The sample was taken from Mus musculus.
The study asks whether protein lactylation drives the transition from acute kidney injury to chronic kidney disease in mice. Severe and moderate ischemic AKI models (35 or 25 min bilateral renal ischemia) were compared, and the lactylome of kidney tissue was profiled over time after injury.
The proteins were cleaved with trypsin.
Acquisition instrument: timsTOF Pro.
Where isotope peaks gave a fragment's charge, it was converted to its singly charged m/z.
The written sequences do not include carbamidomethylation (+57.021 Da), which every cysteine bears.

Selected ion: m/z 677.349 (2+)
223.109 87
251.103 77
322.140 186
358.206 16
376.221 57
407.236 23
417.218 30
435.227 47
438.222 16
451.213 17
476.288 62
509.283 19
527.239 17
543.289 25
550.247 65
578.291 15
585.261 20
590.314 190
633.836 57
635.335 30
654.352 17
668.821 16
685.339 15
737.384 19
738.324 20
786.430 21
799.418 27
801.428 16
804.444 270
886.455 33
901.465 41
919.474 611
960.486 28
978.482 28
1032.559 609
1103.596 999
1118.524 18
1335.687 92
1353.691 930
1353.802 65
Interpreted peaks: {"376.221": "y4+", "590.314": "y6+ +DV", "804.444": "y7+ +K[hydroxyisobutyryl]", "919.474": "y8+ +D", "1032.559": "y9+ +L", "1103.596": "y10+ +A", "633.836": "y11++ +Y", "251.103": "b2+ +SY", "322.140": "b3+ +A", "435.227": "b4+ +L", "550.247": "b5+ +D", "978.482": "b8+ +K[hydroxyisobutyryl]DV", "358.206": "y4-H2O+", "786.430": "y7-H2O+", "901.465": "y8-H2O+", "543.289": "y10-H2O++", "417.218": "b4-H2O+", "1118.524": "b10-H2O+", "223.109": "a2+", "1353.691": "parent+"}
Candidate: SYALDK[hydroxyisobutyryl]DVASAK
Match confidence: very likely, 90%
Modified residues: hydroxyisobutyrylation on K6
Cleavages seen: 7 of 11
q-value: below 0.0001
Source protein: Leucine-rich PPR motif-containing protein, mitochondrial (Lrpprc, Q6PB66)